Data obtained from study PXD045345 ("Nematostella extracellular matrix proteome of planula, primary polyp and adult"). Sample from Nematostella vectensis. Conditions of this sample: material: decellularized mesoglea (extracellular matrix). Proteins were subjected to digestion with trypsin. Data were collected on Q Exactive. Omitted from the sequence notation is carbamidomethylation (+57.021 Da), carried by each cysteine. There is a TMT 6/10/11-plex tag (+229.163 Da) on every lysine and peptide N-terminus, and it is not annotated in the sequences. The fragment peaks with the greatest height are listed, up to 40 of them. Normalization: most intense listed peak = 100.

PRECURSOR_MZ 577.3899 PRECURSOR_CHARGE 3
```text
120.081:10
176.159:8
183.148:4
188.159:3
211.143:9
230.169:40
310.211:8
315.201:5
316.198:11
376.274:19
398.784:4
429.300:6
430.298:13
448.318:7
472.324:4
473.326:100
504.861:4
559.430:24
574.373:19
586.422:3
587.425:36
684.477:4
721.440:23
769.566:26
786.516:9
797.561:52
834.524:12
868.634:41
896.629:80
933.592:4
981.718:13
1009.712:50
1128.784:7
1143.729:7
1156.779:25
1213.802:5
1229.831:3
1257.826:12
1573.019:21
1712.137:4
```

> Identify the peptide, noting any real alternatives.
KPLVIFTPK, very high

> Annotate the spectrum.
y2 at 473.33; b4 at 896.63; b3 at 797.56; b5 at 1009.71; a4 at 868.63; intact tag at 230.17; b1 at 587.43; a3 at 769.57; b6 at 1156.78; a1 at 559.43; y4 at 721.44; y1 at 376.27; y3 at 574.37; a5 at 981.72; y5 at 834.52; b7 at 1257.83; immonium F at 120.08; int(PL) at 211.14; int(PLV) at 310.21; y8 at 1143.73; a6 at 1128.78; y6 at 933.59; b2 at 684.48; int(PL-CO) at 183.15; a7 at 1229.83